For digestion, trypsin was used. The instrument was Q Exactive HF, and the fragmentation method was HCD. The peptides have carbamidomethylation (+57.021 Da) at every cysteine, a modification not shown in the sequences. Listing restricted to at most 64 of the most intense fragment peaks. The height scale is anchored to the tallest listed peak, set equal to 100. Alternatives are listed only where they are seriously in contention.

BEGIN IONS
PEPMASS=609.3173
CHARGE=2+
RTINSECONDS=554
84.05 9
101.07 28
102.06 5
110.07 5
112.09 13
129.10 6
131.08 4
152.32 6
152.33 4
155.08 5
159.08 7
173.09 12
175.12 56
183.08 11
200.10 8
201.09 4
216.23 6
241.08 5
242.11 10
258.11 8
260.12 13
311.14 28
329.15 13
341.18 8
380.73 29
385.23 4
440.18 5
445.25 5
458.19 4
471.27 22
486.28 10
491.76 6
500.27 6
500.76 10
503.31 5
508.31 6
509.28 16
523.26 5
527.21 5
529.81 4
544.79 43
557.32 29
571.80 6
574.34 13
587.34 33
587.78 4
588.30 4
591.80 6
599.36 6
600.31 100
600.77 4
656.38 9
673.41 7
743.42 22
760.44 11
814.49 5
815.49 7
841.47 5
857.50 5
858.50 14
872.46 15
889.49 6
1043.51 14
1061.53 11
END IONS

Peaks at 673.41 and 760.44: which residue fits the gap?
They sit 87.03 apart, and that matches serine (S) (residue mass 87.03).

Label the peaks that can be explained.
175.12 y1, 503.31 y4, 574.34 y5, 673.41 y6, 760.44 y7, 380.73 y7^2, 889.49 y8, 445.25 y8^2, 509.28 y9^2, 544.79 y10^2, 201.09 b2, 329.15 b3, 458.19 b4, 1043.51 b10, 385.23 y3-17, 486.28 y4-17, 557.32 y5-17, 656.38 y6-17, 743.42 y7-17, 872.46 y8-17, 500.27 y9-18^2, 500.76 y9-17^2, 183.08 b2-18, 311.14 b3-18, 440.18 b4-18, 527.21 b5-18, 102.06 a1, 173.09 a2, 600.31 precursor-18^2, 200.10 internal-AQ, 258.11 internal-QE, 84.05 E-18 immonium, 101.07 Q immonium, 112.09 R-17 immonium

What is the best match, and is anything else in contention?
* EAQESVATARR (0.99)

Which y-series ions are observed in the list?
y1, y4, y5, y6, y7, y8, y9 and y10.

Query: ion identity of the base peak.
At m/z 600.31: precursor-18^2, corresponding to the whole peptide after loss of water.

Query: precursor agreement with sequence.
The theoretical value, m/z 609.3153, yields a relative error of +3.3 ppm.

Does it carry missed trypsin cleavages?
Missed after R10; count 1.